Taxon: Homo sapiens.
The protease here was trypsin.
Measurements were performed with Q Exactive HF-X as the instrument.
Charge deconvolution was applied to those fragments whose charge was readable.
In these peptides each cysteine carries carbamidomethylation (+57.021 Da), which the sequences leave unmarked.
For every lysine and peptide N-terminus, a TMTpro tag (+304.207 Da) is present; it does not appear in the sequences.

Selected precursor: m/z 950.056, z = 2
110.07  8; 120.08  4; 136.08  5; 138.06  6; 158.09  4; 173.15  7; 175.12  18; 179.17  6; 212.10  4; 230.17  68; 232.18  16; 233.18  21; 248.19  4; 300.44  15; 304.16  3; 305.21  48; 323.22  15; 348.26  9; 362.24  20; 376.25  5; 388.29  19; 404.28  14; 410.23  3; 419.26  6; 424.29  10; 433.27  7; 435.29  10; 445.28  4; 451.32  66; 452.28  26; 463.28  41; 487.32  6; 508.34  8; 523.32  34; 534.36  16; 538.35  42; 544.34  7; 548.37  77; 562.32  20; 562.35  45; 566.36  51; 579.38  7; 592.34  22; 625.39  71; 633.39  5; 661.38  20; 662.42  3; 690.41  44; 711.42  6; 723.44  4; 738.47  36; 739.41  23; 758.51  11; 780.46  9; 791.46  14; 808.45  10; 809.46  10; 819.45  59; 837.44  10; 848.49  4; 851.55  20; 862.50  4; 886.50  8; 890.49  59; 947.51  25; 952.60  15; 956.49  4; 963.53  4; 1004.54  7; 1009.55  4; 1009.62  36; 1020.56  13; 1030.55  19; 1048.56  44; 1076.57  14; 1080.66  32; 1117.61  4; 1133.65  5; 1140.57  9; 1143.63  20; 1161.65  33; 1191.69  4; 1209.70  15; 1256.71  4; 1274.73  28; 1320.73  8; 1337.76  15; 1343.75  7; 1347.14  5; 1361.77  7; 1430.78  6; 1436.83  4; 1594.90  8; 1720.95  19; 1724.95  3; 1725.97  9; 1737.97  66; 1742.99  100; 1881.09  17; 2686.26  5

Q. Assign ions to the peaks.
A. y1 451.32, y2 538.35, y3 625.39, y4 738.47, y5 851.55, y6 952.60, y7 1009.62, y8 1080.66, y9 1209.70, y10 1337.76, y11 1436.83, b1 362.24, b2 463.28, b3 562.35, b4 690.41, b5 819.45, b6 890.49, b7 947.51, b8 1048.56, b9 1161.65, b10 1274.73, b11 1361.77, y9-H2O 1191.69, y10-NH3 1320.73, b2-H2O 445.28, b3-H2O 544.34, b8-H2O 1030.55, b9-H2O 1143.63, b10-H2O 1256.71, b11-H2O 1343.75, b12-H2O 1430.78, a2 435.29, a3 534.36, a4 662.42, a5 791.46, a6 862.50, a8 1020.56, a9 1133.65, tag ion 305.21

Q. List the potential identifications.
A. GTVQEAGTLLSSK, 0.99

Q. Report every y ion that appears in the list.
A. y1, y2, y3, y4, y5, y6, y7, y8, y9, y10 and y11.